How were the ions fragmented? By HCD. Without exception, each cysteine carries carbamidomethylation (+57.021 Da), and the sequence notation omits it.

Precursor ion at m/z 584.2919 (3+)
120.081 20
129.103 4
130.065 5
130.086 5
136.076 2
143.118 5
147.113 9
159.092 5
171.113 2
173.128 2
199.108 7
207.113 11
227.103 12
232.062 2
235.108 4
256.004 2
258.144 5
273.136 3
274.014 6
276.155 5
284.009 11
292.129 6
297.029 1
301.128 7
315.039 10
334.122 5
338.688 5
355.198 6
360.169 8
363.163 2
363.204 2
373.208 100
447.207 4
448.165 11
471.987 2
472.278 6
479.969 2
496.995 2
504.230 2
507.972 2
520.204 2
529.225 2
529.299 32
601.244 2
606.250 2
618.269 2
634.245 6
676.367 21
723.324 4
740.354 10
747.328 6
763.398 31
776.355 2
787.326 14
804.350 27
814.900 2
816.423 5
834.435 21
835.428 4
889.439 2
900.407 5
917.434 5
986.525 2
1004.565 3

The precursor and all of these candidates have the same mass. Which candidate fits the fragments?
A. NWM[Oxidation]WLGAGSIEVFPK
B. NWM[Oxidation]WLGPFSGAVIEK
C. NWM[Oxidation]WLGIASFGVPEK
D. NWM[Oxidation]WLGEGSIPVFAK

(C)

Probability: 0.99
Explained peaks:
120.081	imm. F
129.103	y_1-H2O
130.086	y_1-NH3
143.118	internal LG-CO
147.113	y_1
159.092	imm. W
171.113	internal LG
199.108	internal PE-CO
207.113	internal SF-CO
227.103	internal PE
235.108	internal SF
258.144	y_2-H2O
273.136	a_2
276.155	y_2
292.129	internal SFG
301.128	b_2
334.122	internal WM[Oxidation]
338.688	y_6 2+
355.198	y_3-H2O
373.208	y_3
447.207	internal M[Oxidation]WL
448.165	b_3
472.278	y_4
504.230	internal M[Oxidation]WLG
520.204	internal WM[Oxidation]W
529.299	y_5
606.250	a_4
634.245	b_4
676.367	y_6
740.354	b_6-CH4SO
747.328	b_5
763.398	y_7
776.355	a_6
787.326	b_6-NH3
804.350	b_6
816.423	y_8-H2O
834.435	y_8
889.439	a_7
900.407	b_7-NH3
917.434	b_7
986.525	y_10-H2O